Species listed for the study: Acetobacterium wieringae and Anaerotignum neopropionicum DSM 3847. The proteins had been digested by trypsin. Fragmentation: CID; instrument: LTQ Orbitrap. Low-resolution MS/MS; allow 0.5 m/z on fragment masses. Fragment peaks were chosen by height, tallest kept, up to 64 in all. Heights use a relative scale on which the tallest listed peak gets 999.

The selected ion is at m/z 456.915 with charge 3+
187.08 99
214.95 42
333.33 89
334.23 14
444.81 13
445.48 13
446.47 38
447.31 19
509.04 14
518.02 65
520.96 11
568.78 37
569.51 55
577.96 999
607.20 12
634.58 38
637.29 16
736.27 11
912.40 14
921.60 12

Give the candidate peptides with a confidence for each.
TINKFQNTQFK
Assignment confidence: confident

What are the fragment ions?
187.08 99 a2
214.95 42 b2
333.33 89 none
334.23 14 none
444.81 13 none
445.48 13 none
446.47 38 none
447.31 19 none
509.04 14 none
518.02 65 none
520.96 11 none
568.78 37 y9-H2O++
569.51 55 none
577.96 999 y9++
607.20 12 none
634.58 38 y10++
637.29 16 y5
736.27 11 none
912.40 14 y7
921.60 12 none